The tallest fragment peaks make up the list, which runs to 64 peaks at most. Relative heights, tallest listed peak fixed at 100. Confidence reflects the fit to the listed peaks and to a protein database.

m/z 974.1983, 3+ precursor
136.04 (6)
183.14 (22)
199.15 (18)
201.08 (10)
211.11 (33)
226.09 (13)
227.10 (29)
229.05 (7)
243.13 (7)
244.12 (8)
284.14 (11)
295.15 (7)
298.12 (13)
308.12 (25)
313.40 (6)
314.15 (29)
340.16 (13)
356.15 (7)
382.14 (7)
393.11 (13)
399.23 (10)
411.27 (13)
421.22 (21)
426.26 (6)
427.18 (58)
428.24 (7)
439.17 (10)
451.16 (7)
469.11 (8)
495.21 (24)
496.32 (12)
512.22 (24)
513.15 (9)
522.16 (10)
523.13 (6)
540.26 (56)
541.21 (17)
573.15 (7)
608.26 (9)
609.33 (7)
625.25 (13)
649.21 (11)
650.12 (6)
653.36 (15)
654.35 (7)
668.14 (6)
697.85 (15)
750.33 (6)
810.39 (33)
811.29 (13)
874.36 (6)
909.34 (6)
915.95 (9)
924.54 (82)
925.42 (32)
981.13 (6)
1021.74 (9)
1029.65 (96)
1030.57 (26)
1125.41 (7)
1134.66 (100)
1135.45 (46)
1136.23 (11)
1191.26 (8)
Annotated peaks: 284.14 = y2 +HK; 668.14 = y5 +QQQ; 909.34 = y7 +QL; 649.21 = y10++ +LC[+57.0215]D; 697.85 = y11++ +P; 810.39 = y13++ +PQ; 924.54 = y15++ +PM; 981.13 = y16++ +L; 1029.65 = y17++ +P; 1134.66 = y19++ +PL; 227.10 = b2 +LL; 298.12 = b3 +A; 427.18 = b4 +E; 653.36 = b6 +LL; 750.33 = b7 +P; 199.15 = a2; 399.23 = a4; 522.16 = y4-H2O or b5-H2O; 540.26 = y4 or b5; 1191.26 = y20++ or b21++; 428.24 = b4 13C; 654.35 = b6 13C
Best candidate: LLAELLPLPLPMPQPLC[+57.0215]DQLQQQHK
P(correct): 99%
Modified residues: carbamidomethylation on C17
Molecular formula: C132H218N34O36S2
Calculated monoisotopic mass: 2919.5714 Da
Precursor mass error: +0.6 ppm
Cleavages seen: 14 of 24
Species: Drosophila melanogaster
Observed mass: 2919.573 Da
Order not shown by the fragments: P11-M12, P13-Q14, L16-D18, Q19-L20, H24-K25

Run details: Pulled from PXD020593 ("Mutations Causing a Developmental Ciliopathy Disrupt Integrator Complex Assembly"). Species listed for the study: Drosophila melanogaster and Homo sapiens. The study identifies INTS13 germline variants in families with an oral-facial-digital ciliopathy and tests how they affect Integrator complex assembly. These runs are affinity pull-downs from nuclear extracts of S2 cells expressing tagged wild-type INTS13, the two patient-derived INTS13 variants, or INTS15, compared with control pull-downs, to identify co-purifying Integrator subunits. Experimental condition: strain: S2. Enzymatic digestion was performed using trypsin. Data acquired on Orbitrap Fusion. Expect fragment mass errors of up to 0.5 m/z.